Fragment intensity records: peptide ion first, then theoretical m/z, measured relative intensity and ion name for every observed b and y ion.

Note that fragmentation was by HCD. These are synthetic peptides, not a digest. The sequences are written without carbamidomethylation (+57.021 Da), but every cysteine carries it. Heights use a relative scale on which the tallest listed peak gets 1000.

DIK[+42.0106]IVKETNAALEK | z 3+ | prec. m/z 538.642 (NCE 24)
[147.113] 40 y1
[229.118] 90 b2
[389.239] 20 y3
[399.224] 130 b3
[460.277] 40 y4
[502.275] 100 y9(2+)
[512.308] 40 b4
[531.314] 40 y5
[551.809] 170 y10(2+)
[608.351] 370 y11(2+)
[611.376] 20 b5
[645.357] 40 y6
[693.404] 1000 y12(2+)
[746.404] 30 y7
[868.514] 10 b7
[875.447] 40 y8
[1003.542] 20 y9

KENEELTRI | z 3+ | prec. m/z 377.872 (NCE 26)
[132.102] 120 y1
[288.203] 170 y2
[372.188] 140 b3
[389.251] 1000 y3
[501.230] 320 b4
[502.256] 110 y8(2+)
[502.335] 790 y4
[630.273] 260 b5
[631.377] 130 y5

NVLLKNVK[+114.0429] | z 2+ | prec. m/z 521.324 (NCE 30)
[214.119] 630 b2
[261.156] 270 y1
[327.203] 240 b3
[360.224] 110 y2
[414.769] 50 y6(2+)
[440.287] 40 b4
[464.303] 150 y7(2+)
[474.267] 160 y3
[568.382] 150 b5
[602.362] 310 y4
[682.425] 40 b6
[715.446] 590 y5
[781.493] 80 b7
[828.530] 1000 y6
[927.599] 40 y7

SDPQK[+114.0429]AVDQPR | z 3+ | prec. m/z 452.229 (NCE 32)
[175.119] 90 y1
[203.066] 390 b2
[258.132] 10 y4(2+)
[272.172] 330 y2
[300.119] 10 b3
[307.666] 10 y5(2+)
[335.661] 30 b5(2+)
[400.230] 660 y3
[428.178] 60 b4
[464.254] 60 y7(2+)
[515.257] 1000 y4
[528.283] 50 y8(2+)
[576.810] 620 y9(2+)
[614.326] 490 y5
[670.315] 30 b5
[685.363] 450 y6
[741.353] 70 b6
[927.501] 210 y7
[1055.559] 50 y8

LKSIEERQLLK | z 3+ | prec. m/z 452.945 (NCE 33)
[147.113] 684 y1
[242.186] 211 b2
[260.197] 290 y2
[329.218] 79 b3
[373.281] 39 y3
[393.745] 145 y6(2+)
[458.267] 118 y7(2+)
[492.777] 158 b8(2+)
[501.340] 26 y4
[514.809] 145 y8(2+)
[549.319] 132 b9(2+)
[558.325] 1000 y9(2+)
[605.861] 13 b10(2+)
[622.372] 382 y10(2+)
[657.441] 79 y5
[786.483] 145 y6
[915.526] 355 y7
[984.547] 53 b8
[1028.610] 66 y8
[1097.631] 66 b9
[1115.642] 118 y9

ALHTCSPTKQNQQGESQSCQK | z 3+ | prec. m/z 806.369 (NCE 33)
[147.113] 49 y1
[275.171] 131 y2
[322.187] 885 b3
[423.235] 377 b4
[435.202] 131 y3
[522.234] 410 y4
[562.779] 82 b10(2+)
[583.266] 115 b5
[619.801] 131 b11(2+)
[650.293] 98 y5
[670.298] 295 b6
[737.325] 426 y6
[775.355] 131 y13(2+)
[866.367] 148 y7
[868.398] 115 b8
[874.405] 295 y15(2+)
[917.921] 344 y16(2+)
[923.389] 1000 y8
[997.936] 524 y17(2+)
[1048.460] 836 y18(2+)
[1051.447] 426 y9
[1116.990] 82 y19(2+)
[1293.549] 148 y11
[1421.607] 82 y12

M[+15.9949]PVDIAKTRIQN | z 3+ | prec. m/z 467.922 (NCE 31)
[133.061] 246 y1
[245.095] 53 b2
[261.119] 53 y2
[344.164] 53 b3
[380.227] 175 y6(2+)
[415.746] 333 y7(2+)
[459.191] 105 b4
[472.288] 386 y8(2+)
[514.781] 35 b9(2+)
[529.801] 386 y9(2+)
[530.305] 298 y4
[571.324] 70 b10(2+)
[572.275] 70 b5
[579.336] 667 y10(2+)
[627.862] 1000 y11(2+)
[631.352] 772 y5
[635.353] 18 b11(2+)
[643.312] 35 b6
[759.447] 263 y6
[830.484] 175 y7
[943.568] 35 y8
[1058.595] 88 y9

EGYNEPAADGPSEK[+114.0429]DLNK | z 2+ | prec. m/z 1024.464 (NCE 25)
[147.113] 20 y1
[261.156] 90 y2
[350.135] 30 b3
[374.240] 70 y3
[464.178] 80 b4
[489.267] 90 y4
[593.220] 410 b5
[690.273] 20 b6
[728.357] 470 y13(2+)
[731.405] 100 y5
[761.310] 90 b7
[792.879] 60 y14(2+)
[832.347] 110 b8
[849.900] 140 y15(2+)
[860.447] 30 y6
[931.432] 60 y16(2+)
[947.374] 170 b9
[951.411] 50 b17(2+)
[959.943] 30 y17(2+)
[1004.396] 40 b10
[1044.532] 120 y8
[1101.553] 620 y9
[1216.580] 310 y10
[1287.618] 220 y11
[1317.523] 10 b13
[1358.655] 90 y12
[1455.707] 1000 y13
[1559.661] 30 b14
[1584.750] 60 y14
[1674.688] 30 b15

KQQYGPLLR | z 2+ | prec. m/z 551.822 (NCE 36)
[175.119] 220 y1
[249.674] 30 y4(2+)
[257.161] 120 b2
[288.203] 50 y2
[385.219] 50 b3
[401.287] 20 y3
[498.340] 150 y4
[548.283] 20 b4
[555.361] 460 y5
[605.304] 20 b5
[718.425] 580 y6
[815.441] 20 b7
[846.483] 1000 y7
[928.525] 10 b8
[974.542] 640 y8

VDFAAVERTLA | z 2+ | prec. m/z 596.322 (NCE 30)
[90.055] 400 y1
[203.139] 880 y2
[215.103] 340 b2
[362.171] 360 b3
[433.208] 90 b4
[444.732] 40 b8(2+)
[460.288] 140 y4
[489.274] 20 y9(2+)
[495.256] 370 b9(2+)
[504.245] 120 b5
[551.798] 20 b10(2+)
[589.330] 380 y5
[603.314] 190 b6
[688.399] 620 y6
[732.356] 550 b7
[759.436] 1000 y7
[830.473] 520 y8
[888.457] 1000 b8
[977.541] 280 y9
[989.505] 190 b9
[1092.568] 170 y10

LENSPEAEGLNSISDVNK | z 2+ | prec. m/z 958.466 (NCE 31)
[147.113] 150 y1
[243.134] 1000 b2
[261.156] 660 y2
[357.177] 510 b3
[360.224] 370 y3
[444.209] 400 b4
[475.251] 260 y4
[541.262] 60 b5
[562.283] 900 y5
[670.304] 90 b6
[675.367] 200 y6
[736.865] 770 y14(2+)
[741.341] 110 b7
[762.399] 390 y7
[780.381] 150 y15(2+)
[870.384] 130 b8
[876.442] 570 y8
[927.405] 60 b9
[989.526] 170 y9
[1046.548] 980 y10
[1175.590] 510 y11
[1246.627] 420 y12
[1375.670] 140 y13
[1472.723] 730 y14
[1559.755] 80 y15

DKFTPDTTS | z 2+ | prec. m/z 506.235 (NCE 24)
[106.050] 270 y1
[207.098] 310 y2
[244.129] 130 b2
[308.145] 50 y3
[391.198] 70 b3
[403.190] 80 b7(2+)
[423.172] 20 y4
[453.714] 60 b8(2+)
[492.245] 800 b4
[520.225] 1000 y5
[589.298] 30 b5
[621.273] 70 y6
[704.325] 120 b6
[768.341] 40 y7
[805.373] 290 b7
[906.420] 240 b8

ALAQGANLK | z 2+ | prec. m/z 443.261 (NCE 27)
[147.113] 30 y1
[185.128] 490 b2
[256.166] 80 b3
[260.197] 20 y2
[315.682] 50 y6(2+)
[351.201] 80 y7(2+)
[374.240] 40 y3
[384.224] 10 b4
[407.743] 40 y8(2+)
[445.277] 30 y4
[502.298] 420 y5
[630.357] 270 y6
[701.394] 1000 y7
[814.478] 20 y8